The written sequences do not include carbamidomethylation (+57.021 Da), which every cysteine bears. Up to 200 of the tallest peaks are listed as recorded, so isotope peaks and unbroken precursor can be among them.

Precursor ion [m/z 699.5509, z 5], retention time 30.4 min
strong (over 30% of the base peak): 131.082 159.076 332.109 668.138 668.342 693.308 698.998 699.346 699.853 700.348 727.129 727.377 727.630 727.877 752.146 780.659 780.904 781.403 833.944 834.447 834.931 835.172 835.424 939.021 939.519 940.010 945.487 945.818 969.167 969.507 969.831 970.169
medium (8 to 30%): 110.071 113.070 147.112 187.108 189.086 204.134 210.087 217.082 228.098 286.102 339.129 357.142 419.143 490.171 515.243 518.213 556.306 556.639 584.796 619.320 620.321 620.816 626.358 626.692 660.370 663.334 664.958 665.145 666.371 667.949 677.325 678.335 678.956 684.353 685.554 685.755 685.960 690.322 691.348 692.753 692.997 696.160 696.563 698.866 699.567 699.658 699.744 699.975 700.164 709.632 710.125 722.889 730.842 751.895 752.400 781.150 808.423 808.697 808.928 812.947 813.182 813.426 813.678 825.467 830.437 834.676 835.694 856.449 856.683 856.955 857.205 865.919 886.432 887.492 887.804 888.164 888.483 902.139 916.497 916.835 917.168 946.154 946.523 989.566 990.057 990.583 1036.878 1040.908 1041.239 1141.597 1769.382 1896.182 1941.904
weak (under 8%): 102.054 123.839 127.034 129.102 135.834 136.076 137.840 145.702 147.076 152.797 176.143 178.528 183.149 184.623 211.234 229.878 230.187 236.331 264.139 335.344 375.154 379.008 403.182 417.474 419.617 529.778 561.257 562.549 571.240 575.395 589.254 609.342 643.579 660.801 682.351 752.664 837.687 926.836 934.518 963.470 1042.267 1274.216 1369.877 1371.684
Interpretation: ASSEDVASSPERHYTPLPSASRELTSHQGVLGK
Assignment confidence: strong, 90%
Modifications: none
Monoisotopic mass: 3492.7233 Da
Cleavages seen: 11 of 32
From protein: Leucine-rich melanocyte differentiation-associated protein (LRMDA, Q9H2I8)
Residues whose order the peaks leave open: A1-S2, S3-E4, S9-T15, P16-L17, P18-T25, S26-L31
Annotated peaks: immonium E = 102.05, immonium H = 110.07, y1-H2O = 129.10, a2 = 131.08, immonium Y = 136.08, y1 = 147.11, b2 = 159.08, y2-NH3 = 187.11, y2 = 204.13, b3-H2O = 228.10, internal SED = 332.11, b4-H2O = 357.14, b4 = 375.15, internal SSED = 419.14, b5 = 490.17, y16+++ = 556.31, y16+++ isotope = 556.64, b6-H2O = 571.24, b6 = 589.25, y18+++ = 626.36, y18+++ isotope = 626.69, p-NH3^5 = 696.16, y8-NH3 = 808.42, y8 = 825.47, y16++ = 833.94, y16++ isotope = 834.45, y25+++ = 916.50, y25+++ isotope = 916.84, y25+++ 2nd isotope = 917.17, y18++ = 939.02, y18++ isotope = 939.52, y26+++ = 945.49, y26+++ isotope = 945.82, y26+++ 2nd isotope = 946.15, y27+++ = 969.17, y27+++ isotope = 969.51

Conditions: Sample source (organism): Homo sapiens. The protease here was trypsin. Fragmentation was carried out by HCD.